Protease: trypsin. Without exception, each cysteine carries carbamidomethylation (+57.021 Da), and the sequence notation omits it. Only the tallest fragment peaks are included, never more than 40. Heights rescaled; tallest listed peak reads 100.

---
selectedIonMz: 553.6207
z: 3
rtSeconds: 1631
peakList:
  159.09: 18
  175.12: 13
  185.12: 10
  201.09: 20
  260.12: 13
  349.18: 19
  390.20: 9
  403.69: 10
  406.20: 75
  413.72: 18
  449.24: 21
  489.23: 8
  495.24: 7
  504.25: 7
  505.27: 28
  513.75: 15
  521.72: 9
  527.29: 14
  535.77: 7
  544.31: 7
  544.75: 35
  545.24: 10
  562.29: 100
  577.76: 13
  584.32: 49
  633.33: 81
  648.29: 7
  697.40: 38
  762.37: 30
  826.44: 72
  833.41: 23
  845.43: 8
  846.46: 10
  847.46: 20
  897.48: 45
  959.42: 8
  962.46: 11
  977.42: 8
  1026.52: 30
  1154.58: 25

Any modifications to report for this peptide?
Modifications to report: none.

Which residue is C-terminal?
R, that is, arginine.

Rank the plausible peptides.
RLEQGLEAEAGVGSSR, probability 0.99

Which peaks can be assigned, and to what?
mz,ion
175.12,y1
349.18,y3
406.20,y4
413.72,b7++
449.24,b8++
505.27,y5
527.29,b4
562.29,y6
584.32,b5
633.33,y7
697.40,b6
762.37,y8
826.44,b7
833.41,y9
897.48,b8
962.46,y10
1026.52,b9
1154.58,b11

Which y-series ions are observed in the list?
y1, y3, y4, y5, y6, y7, y8, y9 and y10.

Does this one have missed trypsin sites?
1 missed: after R1.

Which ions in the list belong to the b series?
b4, b5, b6, b7, b8, b9 and b11.

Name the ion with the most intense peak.
m/z 562.29 = y6; the last 6 residues (GVGSSR), charge 1+.